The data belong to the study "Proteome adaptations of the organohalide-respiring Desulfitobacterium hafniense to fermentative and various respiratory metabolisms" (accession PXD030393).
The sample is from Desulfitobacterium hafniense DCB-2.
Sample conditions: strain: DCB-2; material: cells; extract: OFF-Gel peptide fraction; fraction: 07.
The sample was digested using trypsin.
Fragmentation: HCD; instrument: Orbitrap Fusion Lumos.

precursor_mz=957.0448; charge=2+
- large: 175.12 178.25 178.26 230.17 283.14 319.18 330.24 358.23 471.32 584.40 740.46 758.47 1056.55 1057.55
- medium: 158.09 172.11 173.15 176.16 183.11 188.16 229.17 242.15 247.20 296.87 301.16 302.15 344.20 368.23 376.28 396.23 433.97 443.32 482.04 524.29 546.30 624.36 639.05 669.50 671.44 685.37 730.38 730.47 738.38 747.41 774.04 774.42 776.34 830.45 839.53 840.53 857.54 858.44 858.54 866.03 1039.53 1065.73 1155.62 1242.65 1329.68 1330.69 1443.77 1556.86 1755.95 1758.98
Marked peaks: 319.18: y3+, 358.23: b1+, 230.17: intact tag, 471.32: b2+, 283.14: PGQ internal, 330.24: a1+, 175.12: y1+, 1056.55: y10+, 584.40: b3+, 758.47: b5+, 740.46: b5-H2O+, 443.32: a2+, 671.44: b4+, 1330.69: y13+ isotope, 1329.68: y13+, 858.54: b6+ isotope, 730.47: a5+, 857.54: b6+, 396.23: PGQI internal, 1039.53: y10-NH3+, 158.09: y1-NH3+, 242.15: QI internal, 524.29: PGQIQ internal, 774.42: y7+, 302.15: y3-NH3+, 301.16: y3-H2O+, 1242.65: y12+, 1155.62: y11+, 839.53: b6-H2O+
Possible sequences:
* [TMT6plex]-QLLSSVPGQIQVDGSR (confidence 99%)
Mods: a TMT 6/10/11-plex tag on the N-terminus | Molecular formula: C79[13C]4H142N23[15N]O27 | Matched intensity: 67% | Bond coverage: 9 of 15 | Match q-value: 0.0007 | Organism: Desulfitobacterium hafniense | Precursor neutral mass: 1912.075 Da | Peptide ends: one end was not made by the enzyme | Stretches of unproven order: P7-Q9, I10-D13, G14-S15